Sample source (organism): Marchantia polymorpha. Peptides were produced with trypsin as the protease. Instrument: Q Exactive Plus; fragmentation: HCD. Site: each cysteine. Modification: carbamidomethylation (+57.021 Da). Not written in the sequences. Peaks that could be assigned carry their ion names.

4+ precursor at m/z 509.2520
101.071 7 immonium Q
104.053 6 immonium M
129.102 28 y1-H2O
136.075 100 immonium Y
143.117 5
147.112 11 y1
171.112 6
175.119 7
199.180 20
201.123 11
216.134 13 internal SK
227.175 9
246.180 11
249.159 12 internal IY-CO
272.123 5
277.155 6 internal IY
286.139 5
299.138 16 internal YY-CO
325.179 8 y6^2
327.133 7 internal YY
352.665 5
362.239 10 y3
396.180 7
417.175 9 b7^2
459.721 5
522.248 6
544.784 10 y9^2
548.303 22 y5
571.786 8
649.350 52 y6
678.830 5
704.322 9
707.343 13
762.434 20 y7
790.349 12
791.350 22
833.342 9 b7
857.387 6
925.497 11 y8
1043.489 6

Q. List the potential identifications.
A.
  M[+15.9949]KEGQQDIYYITGESKK (prob. 0.99)

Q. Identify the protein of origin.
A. Histidine kinase/HSP90-like ATPase domain-containing protein (AXG93_4689s1050, A0A176WK91), residues 459 to 475.

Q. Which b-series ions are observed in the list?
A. b7.

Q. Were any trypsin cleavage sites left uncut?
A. Uncut after K2 and K16; total 2.